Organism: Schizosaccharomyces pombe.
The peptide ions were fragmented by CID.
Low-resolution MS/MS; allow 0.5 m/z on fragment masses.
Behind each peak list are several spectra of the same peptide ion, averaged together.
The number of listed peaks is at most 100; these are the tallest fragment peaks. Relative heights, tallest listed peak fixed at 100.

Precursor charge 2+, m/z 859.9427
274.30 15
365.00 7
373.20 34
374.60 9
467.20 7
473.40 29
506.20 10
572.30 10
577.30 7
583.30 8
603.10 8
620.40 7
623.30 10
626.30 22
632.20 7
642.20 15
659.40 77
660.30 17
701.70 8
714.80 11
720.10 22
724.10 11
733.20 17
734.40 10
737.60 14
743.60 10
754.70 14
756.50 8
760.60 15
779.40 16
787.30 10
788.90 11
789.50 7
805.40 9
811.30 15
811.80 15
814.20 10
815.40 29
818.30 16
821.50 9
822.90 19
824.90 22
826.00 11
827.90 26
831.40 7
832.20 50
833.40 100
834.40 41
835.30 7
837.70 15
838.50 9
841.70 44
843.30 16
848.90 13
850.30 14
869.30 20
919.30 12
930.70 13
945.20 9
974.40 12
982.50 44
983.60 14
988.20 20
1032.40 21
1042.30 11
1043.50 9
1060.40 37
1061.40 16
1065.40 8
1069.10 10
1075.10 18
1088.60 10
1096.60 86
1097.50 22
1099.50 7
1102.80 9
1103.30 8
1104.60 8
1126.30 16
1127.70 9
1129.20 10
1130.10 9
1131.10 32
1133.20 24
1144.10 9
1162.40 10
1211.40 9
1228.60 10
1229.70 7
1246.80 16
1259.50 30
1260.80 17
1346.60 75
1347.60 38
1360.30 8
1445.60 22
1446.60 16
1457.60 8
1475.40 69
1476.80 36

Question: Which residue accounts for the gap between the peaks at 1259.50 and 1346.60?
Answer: The match is serine (S): gap 87.10, residue mass 87.03.

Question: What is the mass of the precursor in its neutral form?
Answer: 1717.871 Da, which is the difference m/z − 1.00728 multiplied by 2.

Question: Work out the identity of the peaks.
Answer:
y5 572.30
y6 +S 659.40
y8 +PI 869.30
y9 +L 982.50
y10 +N 1096.60
y11 +Y 1259.50
y12 +S 1346.60
y13 +V 1445.60
b3 +C[Carbamidomethyl]LV 373.20
b5 +SY 623.30
b7 +NL 850.30
b9 +PI 1060.40
y6-17 642.20
b6-17 720.10
b11-18 1228.60
b13-18 1457.60
y6 iso1 660.30
y9 iso1 983.60
b9 iso1 1061.40
y10 iso1 1097.50
y12 iso1 1347.60
y13 iso1 1446.60

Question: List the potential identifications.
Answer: {"C[Carbamidomethyl]LVSYNLPISVNDPK": "near certain"}

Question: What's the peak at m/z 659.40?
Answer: The signal at m/z 659.40 is annotated y6: the last 6 residues (SVNDPK), charge 1+.

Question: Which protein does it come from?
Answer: Pentafunctional AROM polypeptide (aro1, Q9P7R0), residues 319 to 333.

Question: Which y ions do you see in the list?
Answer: y5, y6, y8, y9, y10, y11, y12 and y13.

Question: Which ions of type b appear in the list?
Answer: b3, b5, b7 and b9.